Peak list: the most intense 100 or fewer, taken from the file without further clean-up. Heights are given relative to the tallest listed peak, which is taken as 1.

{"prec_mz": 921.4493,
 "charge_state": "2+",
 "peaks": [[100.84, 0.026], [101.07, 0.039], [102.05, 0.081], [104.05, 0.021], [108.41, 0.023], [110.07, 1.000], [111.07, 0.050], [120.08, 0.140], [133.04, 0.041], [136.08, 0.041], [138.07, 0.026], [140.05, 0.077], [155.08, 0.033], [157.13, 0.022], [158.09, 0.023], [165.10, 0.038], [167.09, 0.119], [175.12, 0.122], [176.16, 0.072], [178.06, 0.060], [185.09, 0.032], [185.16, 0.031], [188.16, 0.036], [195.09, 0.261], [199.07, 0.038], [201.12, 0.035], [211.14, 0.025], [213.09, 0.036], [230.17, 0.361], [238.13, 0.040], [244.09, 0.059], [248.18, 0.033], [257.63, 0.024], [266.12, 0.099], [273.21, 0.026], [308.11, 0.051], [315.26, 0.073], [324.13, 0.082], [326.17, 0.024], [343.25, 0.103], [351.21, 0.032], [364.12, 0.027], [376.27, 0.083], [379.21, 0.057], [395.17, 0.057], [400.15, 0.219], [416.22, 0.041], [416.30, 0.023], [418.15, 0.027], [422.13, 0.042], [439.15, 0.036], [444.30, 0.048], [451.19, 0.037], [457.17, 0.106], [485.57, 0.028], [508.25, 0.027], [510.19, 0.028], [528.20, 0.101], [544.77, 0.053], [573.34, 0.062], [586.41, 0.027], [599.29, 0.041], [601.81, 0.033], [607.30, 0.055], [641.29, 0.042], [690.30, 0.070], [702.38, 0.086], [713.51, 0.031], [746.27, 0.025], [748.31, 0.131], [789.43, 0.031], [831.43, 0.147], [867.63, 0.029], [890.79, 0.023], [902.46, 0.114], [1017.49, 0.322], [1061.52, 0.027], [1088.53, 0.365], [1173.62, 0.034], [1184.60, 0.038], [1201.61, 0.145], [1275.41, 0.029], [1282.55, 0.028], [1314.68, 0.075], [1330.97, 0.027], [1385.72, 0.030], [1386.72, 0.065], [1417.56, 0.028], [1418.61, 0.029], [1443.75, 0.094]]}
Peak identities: 400.15: y3 | 457.17: y4 | 528.20: y5 | 641.29: y6 | 343.25: b1 | 444.30: b2 | 573.34: b3 | 702.38: b4 | 831.43: b5 | 902.46: b6 | 1017.49: b7 | 1088.53: b8 | 1201.61: b9 | 1314.68: b10 | 1385.72: b11 | 439.15: y4-18 | 510.19: y5-18 | 315.26: a1 | 416.30: a2 | 1173.62: a9 | 167.09: int. GH-28 | 195.09: int. GH | 266.12: int. AGH | 324.13: int. GHE | 379.21: int. LAGH | 395.17: int. AGHE | 102.05: Imm-E | 110.07: Imm-H | 230.17: tag ion | 111.07: Imm-H isotope
Sequence: (+229.16)-ITEEEADAILAGHED (0.99)
Mods: a TMT 6/10/11-plex tag on the N-terminus | Elemental formula: C75[13C]4H125N18[15N]O31 | Share of listed intensity explained: 63% | Bonds covered: 12 of 14 | Source protein: EF-hand domain-containing protein (NEMVEDRAFT_v1g160634, A7RMQ2) | Residues: 114-128 | Measured neutral mass: 1840.884 Da

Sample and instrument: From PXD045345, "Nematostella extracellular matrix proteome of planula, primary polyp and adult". Sample organism: Nematostella vectensis. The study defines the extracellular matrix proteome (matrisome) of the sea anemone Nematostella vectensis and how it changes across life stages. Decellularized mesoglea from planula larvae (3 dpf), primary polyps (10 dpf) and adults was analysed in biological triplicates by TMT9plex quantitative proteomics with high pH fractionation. Digestion of the proteins employed trypsin. Data were collected on Q Exactive.